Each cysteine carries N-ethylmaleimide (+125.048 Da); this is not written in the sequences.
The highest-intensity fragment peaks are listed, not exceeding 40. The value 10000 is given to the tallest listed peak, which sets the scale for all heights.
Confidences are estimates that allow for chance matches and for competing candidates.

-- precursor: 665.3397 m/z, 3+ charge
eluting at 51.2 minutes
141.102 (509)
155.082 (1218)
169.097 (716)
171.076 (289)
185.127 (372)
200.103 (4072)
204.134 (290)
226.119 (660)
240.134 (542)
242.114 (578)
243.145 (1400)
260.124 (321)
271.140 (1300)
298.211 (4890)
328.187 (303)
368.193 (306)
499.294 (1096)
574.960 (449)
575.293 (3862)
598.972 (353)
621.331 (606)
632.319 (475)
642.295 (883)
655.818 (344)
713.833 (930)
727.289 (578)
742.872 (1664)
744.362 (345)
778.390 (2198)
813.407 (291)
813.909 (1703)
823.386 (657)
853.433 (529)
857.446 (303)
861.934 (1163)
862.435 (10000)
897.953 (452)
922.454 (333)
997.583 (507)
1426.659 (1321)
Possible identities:
1. AGAAPAAGADEDAPHR[Label:13C(6)15N(4)]LDIR[Label:13C(6)15N(4)]	high
Explained intensity: 68%
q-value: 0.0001
Source protein: Tyrosine--tRNA ligase (TyrRS, Q9VV60)
Order taken from the database: A1-A3, G8-D10, E11-D12, A13-D18
What each peak is: 862.44 (y16++) | 298.21 (y2) | 200.10 (b3) | 778.39 (y14++) | 813.91 (y15++) | 742.87 (y13++) | 243.15 (a4) | 271.14 (b4) | 499.29 (y8++) | 169.10 (AP internal) | 621.33 (y10++) | 240.13 (AAP internal) | 853.43 (y16-H2O++) | 141.10 (AP-CO internal) | 997.58 (y8) | 897.95 (y17++) | 185.13 (y1) | 598.97 (y17+++) | 368.19 (b5)

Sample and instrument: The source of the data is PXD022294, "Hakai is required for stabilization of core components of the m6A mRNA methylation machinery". Source species: Drosophila melanogaster. The protease here was trypsin. Instrument: Q Exactive Plus, HCD.